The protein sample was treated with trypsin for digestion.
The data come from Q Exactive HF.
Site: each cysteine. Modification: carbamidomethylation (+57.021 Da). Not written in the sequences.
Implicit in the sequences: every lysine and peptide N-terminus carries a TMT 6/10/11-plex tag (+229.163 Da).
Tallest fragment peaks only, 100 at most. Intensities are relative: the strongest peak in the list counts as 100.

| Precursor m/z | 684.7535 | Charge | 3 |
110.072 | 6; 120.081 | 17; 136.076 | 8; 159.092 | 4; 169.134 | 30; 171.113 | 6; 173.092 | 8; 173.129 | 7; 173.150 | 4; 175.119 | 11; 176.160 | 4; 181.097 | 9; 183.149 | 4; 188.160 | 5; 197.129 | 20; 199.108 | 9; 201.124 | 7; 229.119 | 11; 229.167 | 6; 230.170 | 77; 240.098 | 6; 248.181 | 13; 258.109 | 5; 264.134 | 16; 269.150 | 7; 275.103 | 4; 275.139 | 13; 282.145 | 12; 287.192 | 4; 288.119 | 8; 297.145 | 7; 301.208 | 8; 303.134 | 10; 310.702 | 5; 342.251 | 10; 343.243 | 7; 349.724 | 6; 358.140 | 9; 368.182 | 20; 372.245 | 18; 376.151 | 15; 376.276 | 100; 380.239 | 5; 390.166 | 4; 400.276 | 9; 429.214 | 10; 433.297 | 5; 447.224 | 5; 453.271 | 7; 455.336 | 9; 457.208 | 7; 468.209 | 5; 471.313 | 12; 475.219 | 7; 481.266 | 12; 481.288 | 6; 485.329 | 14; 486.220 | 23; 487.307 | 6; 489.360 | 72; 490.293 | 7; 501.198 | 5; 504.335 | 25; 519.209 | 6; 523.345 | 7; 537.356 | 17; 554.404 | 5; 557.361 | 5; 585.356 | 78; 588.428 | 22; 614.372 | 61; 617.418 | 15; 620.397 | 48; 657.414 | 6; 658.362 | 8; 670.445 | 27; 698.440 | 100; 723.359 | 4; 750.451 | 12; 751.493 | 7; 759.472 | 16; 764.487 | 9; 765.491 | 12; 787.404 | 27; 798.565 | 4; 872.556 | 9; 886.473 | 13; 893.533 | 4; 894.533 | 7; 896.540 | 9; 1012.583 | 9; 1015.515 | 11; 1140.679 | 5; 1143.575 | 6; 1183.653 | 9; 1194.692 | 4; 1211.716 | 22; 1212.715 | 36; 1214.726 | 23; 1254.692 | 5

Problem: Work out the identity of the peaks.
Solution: 376.276 y1 +K; 489.360 y2 +L; 588.428 y3 +V; 343.243 y4 2+ +P; 798.565 y5 +L; 287.192 b1 +G; 400.276 b2 +L; 471.313 b3 +A; 585.356 b4 +N; 698.440 b5 +L; 896.540 b7 +PT; 1183.653 b10 +TAD; 1254.692 b11 +A; 557.361 a4; 670.445 a5; 258.109 internal ADA; 288.119 internal TAD; 486.220 internal PTTAD; 230.170 intact tag

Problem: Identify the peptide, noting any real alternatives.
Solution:
1. GLANLPTTADALPVLK	firm

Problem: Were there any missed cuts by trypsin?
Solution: No missed cleavages.

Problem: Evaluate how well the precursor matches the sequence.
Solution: Calculated m/z 684.7538 implies an error of -0.5 ppm.

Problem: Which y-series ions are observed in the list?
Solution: y1, y2, y3, y4 and y5.